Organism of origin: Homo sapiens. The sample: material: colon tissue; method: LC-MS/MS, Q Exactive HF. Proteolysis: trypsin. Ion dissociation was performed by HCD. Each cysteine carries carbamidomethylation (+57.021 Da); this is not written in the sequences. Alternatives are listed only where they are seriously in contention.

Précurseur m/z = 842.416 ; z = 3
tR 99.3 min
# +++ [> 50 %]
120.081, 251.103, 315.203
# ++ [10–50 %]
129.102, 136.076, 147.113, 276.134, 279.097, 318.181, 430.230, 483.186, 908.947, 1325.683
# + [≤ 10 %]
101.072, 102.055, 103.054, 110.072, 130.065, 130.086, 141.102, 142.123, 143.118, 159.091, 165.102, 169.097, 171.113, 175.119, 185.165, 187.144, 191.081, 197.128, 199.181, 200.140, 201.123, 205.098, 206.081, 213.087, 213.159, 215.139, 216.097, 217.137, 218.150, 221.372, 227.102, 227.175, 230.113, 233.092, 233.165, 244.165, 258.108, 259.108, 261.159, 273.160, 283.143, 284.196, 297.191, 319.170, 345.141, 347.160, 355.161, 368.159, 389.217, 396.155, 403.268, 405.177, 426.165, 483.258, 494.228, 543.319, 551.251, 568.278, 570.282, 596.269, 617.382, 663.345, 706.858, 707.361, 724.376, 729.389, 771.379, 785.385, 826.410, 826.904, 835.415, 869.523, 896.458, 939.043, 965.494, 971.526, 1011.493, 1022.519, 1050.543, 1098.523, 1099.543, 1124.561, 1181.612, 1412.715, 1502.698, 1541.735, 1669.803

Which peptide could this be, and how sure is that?
DYFGLLFQESPEQKNWLDPAK
ID confidence: 99%

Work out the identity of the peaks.
251.103 = a2; 315.203 = y3; 120.081 = imm. F; 279.097 = b2; 136.076 = imm. Y; 129.102 = y1-H2O; 147.113 = y1; 1325.683 = y11; 483.186 = b4; 318.181 = int. FGL; 908.947 = y15++; 276.134 = int. FQ; 430.230 = y4; 965.494 = y16++; 284.196 = int. GLL; 218.150 = y2; 205.098 = int. FG; 1412.715 = y12; 258.108 = int. QE; 101.072 = imm. Q; 826.904 = y14-NH3++; 169.097 = int. PA; 663.345 = y11++; 426.165 = b3; 596.269 = b5; 130.086 = y1-NH3; 1050.543 = y18++; 199.181 = int. LL-CO; 568.278 = a5; 971.526 = y8; 1541.735 = y13; 171.113 = int. GL; 405.177 = int. FQE; 233.165 = int. LF-CO; 543.319 = y5; 345.141 = int. QES; 355.161 = int. PEQ; 483.258 = int. PEQK; 771.379 = y13++; 707.361 = y12++ iso1; 706.858 = y12++; 227.175 = int. LL; 159.091 = imm. W; 389.217 = int. LFQ; 143.118 = int. GL-CO; 835.415 = y14++; 141.102 = int. PA-CO; 261.159 = int. LF; 729.389 = y6; 297.191 = y3-H2O; 213.087 = int. DP; 227.102 = int. PE; 826.410 = y7-NH3; 201.123 = y2-NH3; 368.159 = int. YFG; 102.055 = imm. E; 230.113 = int. QE-CO; 1669.803 = y14; 200.140 = y2-H2O

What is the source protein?
Band 4.1-like protein 2 (EPB41L2, O43491), residues 257 to 277.